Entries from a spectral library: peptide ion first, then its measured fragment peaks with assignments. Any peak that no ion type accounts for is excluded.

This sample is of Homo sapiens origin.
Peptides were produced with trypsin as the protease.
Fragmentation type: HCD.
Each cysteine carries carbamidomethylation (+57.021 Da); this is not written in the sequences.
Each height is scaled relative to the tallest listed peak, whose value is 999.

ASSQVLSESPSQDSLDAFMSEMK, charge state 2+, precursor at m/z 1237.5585
[198.087, 41] [int(SQ-H2O)]
[213.159, 62] [int(VL)]
[216.098, 200] [int(SQ)]
[228.097, 32] [b(3)-H2O]
[228.134, 91] [int(QV)]
[278.154, 73] [y(2)]
[285.120, 39] [int(SSQ-H2O)]
[297.154, 37] [int(SQV-H2O)]
[303.130, 95] [int(SSQ)]
[315.165, 139] [int(SQV)]
[341.216, 29] [int(QVL)]
[356.155, 176] [b(4)-H2O]
[374.166, 190] [b(4)]
[402.198, 106] [int(SSQV)]
[407.196, 32] [y(3)]
[445.238, 138] [a(5)]
[455.224, 128] [b(5)-H2O]
[456.210, 85] [b(5)-NH3]
[473.235, 358] [b(5)]
[494.227, 247] [y(4)]
[558.323, 40] [a(6)]
[568.305, 109] [b(6)-H2O]
[586.319, 221] [b(6)]
[625.266, 253] [y(5)]
[655.341, 102] [b(7)-H2O]
[673.346, 97] [b(7)]
[772.336, 272] [y(6)]
[784.374, 90] [b(8)-H2O]
[785.378, 90] [b(8)-NH3]
[793.348, 41] [y(14)²⁺]
[802.392, 108] [b(8)]
[843.371, 322] [y(7)]
[871.417, 38] [b(9)-H2O]
[889.429, 91] [b(9)]
[958.392, 187] [y(8)]
[1071.487, 79] [y(9)]
[1158.519, 207] [y(10)]
[1229.052, 40] [p-NH3²⁺]
[1273.545, 146] [y(11)]
[1488.639, 35] [y(13)]
[1585.684, 803] [y(14)]
[1586.686, 999] [y(14) M+1]
[1654.715, 35] [y(15)-H2O]
[1655.687, 37] [y(15)-NH3]
[1672.720, 449] [y(15)]
[1673.719, 739] [y(15) M+1]
[1801.777, 104] [y(16)]
[1888.797, 260] [y(17)]
[1889.792, 565] [y(17) M+1]
Confidence: 99%

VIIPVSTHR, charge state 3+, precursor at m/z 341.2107
[110.072, 28] [imm. H]
[169.134, 387] [int(PV-CO)]
[175.119, 118] [y(1)]
[183.150, 59] [int(IP-CO)]
[185.165, 645] [a(2)]
[197.129, 170] [int(PV)]
[199.181, 105] [int(II-CO)]
[211.145, 68] [int(IP)]
[213.160, 281] [b(2)]
[227.176, 32] [int(II)]
[284.161, 26] [int(PVS)]
[300.166, 24] [y(5)²⁺]
[310.212, 20] [int(IPV)]
[312.178, 26] [y(2)]
[326.244, 19] [b(3)]
[348.693, 999] [y(6)²⁺]
[405.235, 131] [y(7)²⁺]
[413.226, 65] [y(3)]
[482.248, 21] [y(4)-H2O]
[483.231, 21] [y(4)-NH3]
[500.258, 695] [y(4)]
[522.267, 17] [int(PVSTH)]
[599.327, 401] [y(5)]
[696.380, 466] [y(6)]
Confidence: 99%

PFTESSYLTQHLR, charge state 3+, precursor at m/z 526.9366
[101.072, 109] [imm. Q]
[102.056, 58] [imm. E]
[110.072, 599] [imm. H]
[120.081, 262] [imm. F]
[136.076, 581] [imm. Y]
[175.119, 356] [y(1)]
[203.103, 148] [int(TE-CO)]
[213.135, 44] [y(3)²⁺]
[217.134, 735] [a(2)]
[221.129, 75] [int(FT-CO)]
[231.098, 189] [int(TE)]
[231.113, 73] [int(FT-H2O)]
[245.129, 245] [b(2)]
[249.124, 50] [int(FT)]
[288.203, 164] [y(2)]
[300.119, 44] [int(TES-H2O)]
[318.130, 59] [int(TES)]
[327.688, 128] [y(5)²⁺]
[346.177, 55] [b(3)]
[384.230, 70] [y(6)²⁺]
[425.262, 383] [y(3)]
[457.209, 49] [b(4)-H2O]
[475.220, 90] [b(4)]
[520.933, 122] [p-H2O³⁺]
[521.266, 128] [p-H2O³⁺ M+1]
[536.295, 54] [y(4)-NH3]
[544.241, 61] [b(5)-H2O]
[552.794, 206] [y(9)²⁺]
[553.321, 375] [y(4)]
[608.313, 106] [y(10)-H2O²⁺]
[617.317, 112] [y(10)²⁺]
[631.273, 140] [b(6)-H2O]
[637.342, 65] [y(5)-NH3]
[649.284, 89] [b(6)]
[654.370, 999] [y(5)]
[658.834, 59] [y(11)-H2O²⁺]
[667.840, 340] [y(11)²⁺]
[732.369, 77] [y(12)-H2O²⁺]
[741.374, 182] [y(12)²⁺]
[767.454, 491] [y(6)]
[784.354, 46] [a(7)]
[794.338, 156] [b(7)-H2O]
[812.348, 79] [b(7)]
[930.517, 190] [y(7)]
[1017.549, 146] [y(8)]
[1104.581, 279] [y(9)]
[1233.623, 77] [y(10)]
Confidence: 99%

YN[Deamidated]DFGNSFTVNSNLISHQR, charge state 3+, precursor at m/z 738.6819
[101.072, 104] [imm. Q]
[110.072, 167] [imm. H]
[120.081, 358] [imm. F]
[136.076, 999] [imm. Y]
[175.119, 109] [y(1)]
[202.082, 65] [int(NS)]
[279.098, 68] [b(2)]
[303.177, 117] [y(2)]
[378.130, 39] [int(N[Deamidated]DF)]
[394.125, 268] [b(3)]
[440.237, 97] [y(3)]
[477.760, 24] [y(8)²⁺]
[527.269, 562] [y(4)]
[534.781, 93] [y(9)²⁺]
[584.316, 78] [y(10)²⁺]
[626.327, 24] [y(11)-NH3²⁺]
[634.840, 130] [y(11)²⁺]
[640.354, 471] [y(5)]
[695.228, 37] [b(6)-NH3]
[708.374, 88] [y(12)²⁺]
[733.005, 101] [p-NH3³⁺]
[751.891, 210] [y(13)²⁺]
[753.438, 134] [y(6)]
[808.913, 87] [y(14)²⁺]
[828.911, 100] [y(15)-NH3²⁺]
[837.423, 333] [y(15)²⁺]
[867.481, 130] [y(7)]
[902.443, 64] [y(16)-NH3²⁺]
[910.958, 309] [y(16)²⁺]
[954.515, 128] [y(8)]
[959.956, 50] [y(17)-NH3²⁺]
[968.470, 126] [y(17)²⁺]
[1017.473, 98] [y(18)-NH3²⁺]
[1025.984, 273] [y(18)²⁺]
[1029.395, 76] [b(9)-H2O]
[1047.404, 61] [b(9)]
[1051.528, 45] [y(9)-NH3]
[1068.556, 304] [y(9)]
[1128.463, 38] [b(10)-H2O]
[1146.475, 38] [b(10)]
[1167.622, 83] [y(10)]
[1268.670, 97] [y(11)]
Confidence: 99%

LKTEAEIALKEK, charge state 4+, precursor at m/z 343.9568
[102.055, 203] [imm. E]
[129.102, 999] [y(1)-H2O]
[130.086, 138] [y(1)-NH3]
[147.112, 137] [y(1)]
[242.185, 111] [b(2)]
[258.144, 241] [y(2)-H2O]
[276.155, 150] [y(2)]
[294.689, 109] [y(5)²⁺]
[386.239, 45] [y(3)-H2O]
[404.249, 241] [y(3)]
[406.748, 106] [y(7)-H2O²⁺]
[420.577, 37] [y(11)³⁺]
[420.914, 40] [y(11)³⁺ M+1]
[442.265, 124] [y(8)-H2O²⁺]
[517.334, 230] [y(4)]
[588.370, 400] [y(5)]
[672.352, 66] [b(6)]
[701.457, 106] [y(6)]
[901.535, 41] [y(8)]
Confidence: 99%